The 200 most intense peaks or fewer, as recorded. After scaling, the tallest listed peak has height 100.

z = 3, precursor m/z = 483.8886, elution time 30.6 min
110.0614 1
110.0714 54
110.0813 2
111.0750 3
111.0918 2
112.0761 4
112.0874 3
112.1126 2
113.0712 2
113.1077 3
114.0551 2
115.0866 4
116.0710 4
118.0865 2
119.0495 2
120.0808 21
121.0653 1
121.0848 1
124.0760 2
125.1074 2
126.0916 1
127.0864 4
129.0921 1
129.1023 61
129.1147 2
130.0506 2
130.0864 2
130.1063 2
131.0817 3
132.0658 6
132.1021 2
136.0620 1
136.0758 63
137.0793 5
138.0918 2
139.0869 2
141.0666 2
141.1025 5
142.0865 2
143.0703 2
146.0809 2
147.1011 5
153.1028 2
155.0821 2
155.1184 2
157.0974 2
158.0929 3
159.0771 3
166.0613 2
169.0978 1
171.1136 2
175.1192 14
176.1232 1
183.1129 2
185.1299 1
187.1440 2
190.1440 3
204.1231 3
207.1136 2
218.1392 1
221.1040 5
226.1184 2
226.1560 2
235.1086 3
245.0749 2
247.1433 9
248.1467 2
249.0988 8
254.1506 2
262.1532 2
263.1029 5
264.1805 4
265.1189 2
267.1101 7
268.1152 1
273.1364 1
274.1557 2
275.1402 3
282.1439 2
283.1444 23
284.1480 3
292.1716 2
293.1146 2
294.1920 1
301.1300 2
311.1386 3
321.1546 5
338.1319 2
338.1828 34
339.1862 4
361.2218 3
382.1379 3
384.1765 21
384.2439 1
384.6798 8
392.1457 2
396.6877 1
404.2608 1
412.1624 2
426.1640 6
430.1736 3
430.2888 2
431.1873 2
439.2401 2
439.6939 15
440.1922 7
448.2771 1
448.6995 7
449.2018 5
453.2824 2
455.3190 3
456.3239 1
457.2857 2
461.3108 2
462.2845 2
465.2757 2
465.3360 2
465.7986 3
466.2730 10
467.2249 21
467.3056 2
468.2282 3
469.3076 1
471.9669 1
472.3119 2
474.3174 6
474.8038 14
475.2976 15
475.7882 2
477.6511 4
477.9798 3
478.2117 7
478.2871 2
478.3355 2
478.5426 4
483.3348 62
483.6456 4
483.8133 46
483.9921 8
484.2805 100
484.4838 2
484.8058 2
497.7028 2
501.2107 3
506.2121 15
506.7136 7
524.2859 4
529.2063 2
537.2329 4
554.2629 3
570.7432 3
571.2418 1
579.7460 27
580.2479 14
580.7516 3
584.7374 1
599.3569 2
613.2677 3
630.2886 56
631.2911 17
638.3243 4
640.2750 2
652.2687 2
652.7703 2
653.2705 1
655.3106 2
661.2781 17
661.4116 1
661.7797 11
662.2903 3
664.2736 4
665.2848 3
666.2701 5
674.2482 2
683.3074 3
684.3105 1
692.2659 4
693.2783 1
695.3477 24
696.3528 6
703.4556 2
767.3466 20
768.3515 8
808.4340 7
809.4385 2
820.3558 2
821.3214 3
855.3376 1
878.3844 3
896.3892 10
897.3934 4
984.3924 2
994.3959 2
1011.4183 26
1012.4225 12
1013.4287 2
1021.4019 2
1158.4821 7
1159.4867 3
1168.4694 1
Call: KYFDEHYEYR, 99%
Elemental formula: C68H88N16O20 | Calculated mass: 1448.6361 Da | Precursor mass error: +5.4 ppm | Cleavages seen: 9 of 9 | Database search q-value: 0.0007 | Protein match: Cyclin-dependent kinases regulatory subunit 2 (CKS2, P33552) | Protein positions: 11-20 | Organism: Homo sapiens | Measured neutral mass: 1448.644 Da | Order not shown by the fragments: none
Labelled peaks:
175.1192,y1+
338.1828,y2+
467.2249,y3+
630.2886,y4+
767.3466,y5+
384.1765,y5++
896.3892,y6+
448.6995,y6++
1011.4183,y7+
506.2121,y7++
1158.4821,y8+
579.7460,y8++
661.2781,y9++
554.2629,b4+
683.3074,b5+
820.3558,b6+
158.0929,y1-NH3+
321.1546,y2-NH3+
613.2677,y4-NH3+
878.3844,y6-H2O+
439.6939,y6-H2O++
994.3959,y7-NH3+
497.7028,y7-NH3++
570.7432,y8-H2O++
652.2687,y9-H2O++
652.7703,y9-NH3++
274.1557,b2-H2O+
275.1402,b2-NH3+
537.2329,b4-NH3+
655.3106,a5+
478.2117,p-NH3+++
235.1086,int FD-CO
245.0749,int DE
249.0988,int EH-H2O
263.1029,int FD
265.1189,int YE-CO
267.1101,int EH
273.1364,int HY-CO
283.1444,int YF-CO
293.1146,int YE
301.1300,int HY
311.1386,int YF
382.1379,int DEH
392.1457,int FDE
412.1624,int EHY-H2O
426.1640,int YFD
430.1736,int EHY
529.2063,int FDEH
110.0714,Imm-H
112.0874,Imm-R-NH3
120.0808,Imm-F
129.1147,Imm-R
136.0758,Imm-Y
111.0750,Imm-H isotope
121.0848,Imm-F isotope
137.0793,Imm-Y isotope
176.1232,y1+ isotope
268.1152,int EH isotope
284.1480,int YF-CO isotope
339.1862,y2+ isotope
384.6798,y5++ isotope
440.1922,y6-H2O++ isotope
449.2018,y6++ isotope
468.2282,y3+ isotope
478.5426,p-NH3+++ isotope
506.7136,y7++ isotope
571.2418,y8-H2O++ isotope
580.2479,y8++ isotope
580.7516,y8++ 2nd isotope
631.2911,y4+ isotope
653.2705,y9-NH3++ isotope
661.7797,y9++ isotope
684.3105,b5+ isotope
768.3515,y5+ isotope
897.3934,y6+ isotope
1012.4225,y7+ isotope
1013.4287,y7+ 2nd isotope
1159.4867,y8+ isotope

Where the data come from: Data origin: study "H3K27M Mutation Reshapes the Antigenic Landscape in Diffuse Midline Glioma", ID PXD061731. Sample from Homo sapiens. Cell pellets lysed in CHAPS buffer; HLA-I complexes immunoprecipitated with W6/32 on magnetic protein A beads; acid elution, C18 cleanup, stepwise acetonitrile fractions pooled into three pools; nanoLC C18 90-min gradient, Orbitrap Exploris 480 DDA, HCD. Recorded for this sample: strain: BT245; material: cells; genotype: H3K27M knockout (mutant H3F3A allele disrupted); health: diffuse midline glioma, H3K27-altered; treatment: untreated; medium: tumour stem medium; extract: HLA class I immunoprecipitation (W6/32). No protease was used to prepare these peptides. MS instrument: Orbitrap Exploris 480 | fragmentation: HCD.